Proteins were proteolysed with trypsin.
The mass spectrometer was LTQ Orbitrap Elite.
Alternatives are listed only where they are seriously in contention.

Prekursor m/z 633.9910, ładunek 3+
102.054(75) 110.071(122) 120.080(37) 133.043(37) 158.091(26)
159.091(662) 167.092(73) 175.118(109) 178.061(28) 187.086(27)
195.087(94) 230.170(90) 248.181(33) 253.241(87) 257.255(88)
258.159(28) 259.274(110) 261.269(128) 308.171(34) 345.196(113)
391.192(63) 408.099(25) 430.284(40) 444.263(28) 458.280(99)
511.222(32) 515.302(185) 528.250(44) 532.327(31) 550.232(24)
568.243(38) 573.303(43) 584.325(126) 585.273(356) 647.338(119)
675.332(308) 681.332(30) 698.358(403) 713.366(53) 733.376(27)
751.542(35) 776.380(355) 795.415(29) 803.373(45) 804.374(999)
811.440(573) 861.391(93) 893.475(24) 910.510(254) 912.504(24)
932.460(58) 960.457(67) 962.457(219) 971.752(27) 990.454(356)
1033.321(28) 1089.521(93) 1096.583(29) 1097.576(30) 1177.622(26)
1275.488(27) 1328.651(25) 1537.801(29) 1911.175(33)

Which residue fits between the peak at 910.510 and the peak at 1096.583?
A gap of 186.073 fits tryptophan (W), residue mass 186.079.

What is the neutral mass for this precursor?
M = (m/z − 1.00728) × 3 = 1898.951 Da.

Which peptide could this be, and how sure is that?
[+229.1629]-DIGC[+57.0215]EWVILGHSER, 0.99

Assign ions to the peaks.
E immonium 102.054, H immonium 110.071, C(cam) immonium 133.043, y1-NH3+ 158.091, W immonium 159.091, internal GH-CO 167.092, y1+ 175.118, internal GH 195.087, tag ion 230.170, internal LGH 308.171, b1+ 345.196, y3+ 391.192, a2+ 430.284, b2+ 458.280, y4-NH3+ 511.222, b3+ 515.302, y4+ 528.250, y5-NH3+ 568.243, y5+ 585.273, a4+ 647.338, b4+ 675.332, y6-NH3+ 681.332, y6+ 698.358, a5+ 776.380, b5+ 804.374, y7+ 811.440, y8-NH3+ 893.475, y8+ 910.510, a6+ 962.457, b6+ 990.454, b7+ 1089.521, y9+ 1096.583, y9+ isotope 1097.576

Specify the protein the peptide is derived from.
Triosephosphate isomerase (MGAL_10B024853, A0A8B6BTY3), residues 86 to 99; it is shared, with other genes numbering 1.

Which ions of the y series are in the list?
y1, y3, y4, y5, y6, y7, y8 and y9.

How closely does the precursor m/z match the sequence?
Referenced to the computed m/z of 633.9910, the error is 0.0 ppm.